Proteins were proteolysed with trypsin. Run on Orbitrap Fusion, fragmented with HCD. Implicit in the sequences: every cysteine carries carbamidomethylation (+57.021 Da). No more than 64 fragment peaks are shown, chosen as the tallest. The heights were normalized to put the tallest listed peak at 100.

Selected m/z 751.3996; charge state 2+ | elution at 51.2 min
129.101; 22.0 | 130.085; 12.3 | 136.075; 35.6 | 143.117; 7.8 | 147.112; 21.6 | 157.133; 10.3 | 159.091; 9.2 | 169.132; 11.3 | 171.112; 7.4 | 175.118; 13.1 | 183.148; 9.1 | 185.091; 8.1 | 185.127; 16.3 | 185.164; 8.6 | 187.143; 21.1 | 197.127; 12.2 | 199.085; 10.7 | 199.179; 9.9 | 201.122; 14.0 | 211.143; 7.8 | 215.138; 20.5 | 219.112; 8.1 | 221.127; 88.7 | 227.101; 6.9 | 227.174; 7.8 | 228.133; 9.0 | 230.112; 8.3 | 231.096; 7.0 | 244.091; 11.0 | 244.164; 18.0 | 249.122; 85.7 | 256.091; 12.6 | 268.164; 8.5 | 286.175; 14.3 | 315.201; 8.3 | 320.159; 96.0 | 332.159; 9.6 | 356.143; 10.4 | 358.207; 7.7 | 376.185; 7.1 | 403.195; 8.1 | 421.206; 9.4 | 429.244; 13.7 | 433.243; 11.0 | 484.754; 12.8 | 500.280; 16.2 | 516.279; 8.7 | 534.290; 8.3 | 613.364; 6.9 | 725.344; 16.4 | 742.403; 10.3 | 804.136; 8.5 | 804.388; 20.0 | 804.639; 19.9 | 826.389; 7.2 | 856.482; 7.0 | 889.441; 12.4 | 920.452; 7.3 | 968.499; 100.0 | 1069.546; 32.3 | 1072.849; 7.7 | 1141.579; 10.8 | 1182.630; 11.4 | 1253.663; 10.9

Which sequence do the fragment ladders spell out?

Neutral precursor mass: 1500.785 Da, from m/z 751.3996 at charge 2+.

y fragments, read from the C-terminus, starting with one water and one proton (19.018):
y1 147.112: +128.094 = K
y2 244.164: +97.052 = P
y3 315.201: +71.037 = A
y4 429.244: +114.043 = N
y5 500.280: +71.036 = A
y6 613.364: +113.084 = L/I
y7 742.403: +129.039 = E
y9 968.499: +226.096 = possibly E + P (order not shown)
y10 1069.546: +101.047 = T
y11 1182.630: +113.084 = L/I
y12 1253.663: +71.033 = A
Remainder from the last y ion to MH+: 248.13 = possibly F + T (order not shown)

b ions read from the N-terminal end; the starting point is a proton (1.007):
b2 249.122: +248.115 = possibly F + T (order not shown)
b3 320.159: +71.037 = A
b4 433.243: +113.084 = L/I
b5 534.290: +101.047 = T

Result: <248.115>ALT<226.096>ELANAPK, incomplete where a mass is shown. L = Leu or Ile.

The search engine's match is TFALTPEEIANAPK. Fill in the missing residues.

- TF: calculated 248.116, observed 248.115
- PE: calculated 226.095, observed 226.096
Total: 1500.782 Da calculated, 1500.785 Da from the precursor.

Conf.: almost certain, 99%
Annotation: 147.112 y(1) +K, 244.164 y(2) +P, 315.201 y(3) +A, 429.244 y(4) +N, 500.280 y(5) +A, 613.364 y(6) +I, 742.403 y(7) +E, 968.499 y(9) +PE, 484.754 y(9)(2+), 1069.546 y(10) +T, 1182.630 y(11) +L, 1253.663 y(12) +A, 249.122 b(2) +TF, 320.159 b(3) +A, 433.243 b(4) +L, 534.290 b(5) +T, 129.101 y(1)-H2O, 130.085 y(1)-NH3, 516.279 b(5)-H2O, 221.127 a(2), 157.133 AL-CO internal, 185.127 AL internal, 187.143 LT-CO internal, 197.127 LT-H2O internal, 215.138 LT internal, 219.112 FA internal, 227.101 PE internal, 268.164 ALT-H2O internal, 286.175 ALT internal, 356.143 PEE internal